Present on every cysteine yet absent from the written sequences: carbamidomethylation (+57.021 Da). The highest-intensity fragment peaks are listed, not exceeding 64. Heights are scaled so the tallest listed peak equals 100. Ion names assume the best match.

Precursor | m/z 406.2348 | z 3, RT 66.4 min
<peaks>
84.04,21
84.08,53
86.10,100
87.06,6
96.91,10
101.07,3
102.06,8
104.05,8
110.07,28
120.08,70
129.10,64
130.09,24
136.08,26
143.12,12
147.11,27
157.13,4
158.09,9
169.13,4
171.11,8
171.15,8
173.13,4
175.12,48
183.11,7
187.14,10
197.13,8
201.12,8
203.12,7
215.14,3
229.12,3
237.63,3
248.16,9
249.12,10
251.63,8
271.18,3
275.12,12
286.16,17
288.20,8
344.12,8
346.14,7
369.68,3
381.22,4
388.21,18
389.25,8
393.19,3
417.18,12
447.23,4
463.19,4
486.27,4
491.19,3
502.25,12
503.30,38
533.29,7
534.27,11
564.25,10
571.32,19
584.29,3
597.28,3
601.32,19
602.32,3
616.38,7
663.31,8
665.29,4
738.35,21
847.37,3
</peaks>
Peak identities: imm L/I at 86.10, imm N at 87.06, imm H at 110.07, y1-17 at 158.09, y1 at 175.12, b4(2+) at 251.63, y2-17 at 271.18, b2 at 275.12, y2 at 288.20, b3 at 388.21, y3 at 389.25, y4-17 at 486.27, b4 at 502.25, y4 at 503.30, b5-17 at 584.29, b5 at 601.32, y5 at 616.38
Leading candidate: HHLNVINTIR (0.99)
Modified residues: none; Calculated monoisotopic mass: 1215.6836 Da; Precursor error: -0.9 ppm; Matched intensity: 36%; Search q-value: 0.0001; Measured neutral mass: 1215.683 Da; Order taken from the database: none

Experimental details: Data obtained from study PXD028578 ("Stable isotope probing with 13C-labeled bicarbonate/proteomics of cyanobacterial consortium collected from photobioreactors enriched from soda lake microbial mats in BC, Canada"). The sample: organism: cyanobacterial consortium (Candidatus Phormidium alkaliphilum with heterotrophic bacteria); material: cell pellet; treatment: 13C-bicarbonate (2% 13C); setting: stirred photobioreactor, 16:8 h light:dark. The peptides result from digestion with trypsin. Which instrument and fragmentation? Q Exactive and HCD.